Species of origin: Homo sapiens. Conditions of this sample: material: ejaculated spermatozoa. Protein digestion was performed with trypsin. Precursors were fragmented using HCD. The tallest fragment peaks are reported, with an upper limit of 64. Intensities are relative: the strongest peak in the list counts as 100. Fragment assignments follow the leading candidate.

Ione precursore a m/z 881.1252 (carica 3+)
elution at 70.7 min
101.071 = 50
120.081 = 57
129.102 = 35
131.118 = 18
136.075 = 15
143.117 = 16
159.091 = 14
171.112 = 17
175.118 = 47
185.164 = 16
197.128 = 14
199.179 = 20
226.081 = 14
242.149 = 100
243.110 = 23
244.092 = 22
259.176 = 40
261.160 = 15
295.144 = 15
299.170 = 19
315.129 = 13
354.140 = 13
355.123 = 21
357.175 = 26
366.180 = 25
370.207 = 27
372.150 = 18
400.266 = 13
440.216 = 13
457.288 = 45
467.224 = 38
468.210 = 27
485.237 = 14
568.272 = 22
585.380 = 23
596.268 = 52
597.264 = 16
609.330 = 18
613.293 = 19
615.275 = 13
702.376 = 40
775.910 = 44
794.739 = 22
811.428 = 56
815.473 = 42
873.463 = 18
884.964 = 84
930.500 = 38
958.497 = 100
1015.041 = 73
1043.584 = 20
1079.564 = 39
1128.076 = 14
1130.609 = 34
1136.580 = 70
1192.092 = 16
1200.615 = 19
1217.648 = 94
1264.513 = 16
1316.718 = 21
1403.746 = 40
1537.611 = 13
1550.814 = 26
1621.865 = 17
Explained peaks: 175.12 [y1], 400.27 [y3], 457.29 [y4], 585.38 [y5], 815.47 [y7], 930.50 [y8], 1043.58 [y9], 1130.61 [y10], 1217.65 [y11], 609.33 [y11++], 1316.72 [y12], 1403.75 [y13], 702.38 [y13++], 1550.81 [y14], 775.91 [y14++], 1621.87 [y15], 811.43 [y15++], 884.96 [y16++], 958.50 [y17++], 1015.04 [y18++], 1079.56 [y19++], 1136.58 [y20++], 1200.62 [y21++], 242.15 [b3], 370.21 [b4], 613.29 [b6], 1128.08 [y20-NH3++], 1192.09 [y21-NH3++], 467.22 [b5-NH3], 596.27 [b6-NH3], 101.07 [a2], 143.12 [internal GL-CO], 171.11 [internal GL], 226.08 [internal NE-H2O], 243.11 [internal QN], 244.09 [internal NE], 261.16 [internal LF], 295.14 [internal FF], 299.17 [internal GLQ], 354.14 [internal QNE-H2O], 357.18 [internal NEL], 366.18 [internal FFA], 372.15 [internal QNE], 485.24 [internal LQNE], 120.08 [imm. F]
Putative peptide: AGLQNELFFAFSVSSLDTEKGPKR, 99%
Mods: none | Theoretical neutral mass: 2640.3548 Da | Precursor error: -0.4 ppm | Share of listed intensity explained: 82% | Bond coverage: 19 of 23